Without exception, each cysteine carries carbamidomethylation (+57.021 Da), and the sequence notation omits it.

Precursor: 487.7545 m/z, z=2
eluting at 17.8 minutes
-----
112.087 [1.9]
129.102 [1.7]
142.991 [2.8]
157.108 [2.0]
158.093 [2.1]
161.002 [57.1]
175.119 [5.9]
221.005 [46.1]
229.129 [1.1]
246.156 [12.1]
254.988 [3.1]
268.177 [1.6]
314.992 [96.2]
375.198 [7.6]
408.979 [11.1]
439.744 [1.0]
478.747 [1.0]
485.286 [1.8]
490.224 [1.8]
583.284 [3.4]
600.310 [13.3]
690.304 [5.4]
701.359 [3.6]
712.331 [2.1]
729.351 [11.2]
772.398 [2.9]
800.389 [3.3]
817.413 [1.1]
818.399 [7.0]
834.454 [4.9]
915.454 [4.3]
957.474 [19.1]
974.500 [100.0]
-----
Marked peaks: y1 = 175.119, y2 = 246.156, y3 = 375.198, y4 = 490.224, y6 = 690.304, y7 = 818.399, b4 = 485.286, b5 = 600.310, b6 = 729.351, b7 = 800.389, y1-H2O = 157.108, y1-NH3 = 158.093, y2-NH3 = 229.129, b2-NH3 = 268.177, b5-NH3 = 583.284, b6-NH3 = 712.331, a6 = 701.359, a7 = 772.398, precursor-H2O^2 = 478.747, precursor = 974.500, R-NH3 immonium = 112.087
Possible peptides:
  RKAEDEAR 99%
Modified residues: none
Mass error: +0.3 ppm
Intensity explained: 43%
Backbone bonds with an ion: 6 of 7
Observed mass: 973.494 Da
Stretches of unproven order: A3-E4

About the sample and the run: This sample is of Mus musculus origin. Experimental condition: material: heart. Enzyme used for proteolysis: trypsin. Instrument: Q Exactive.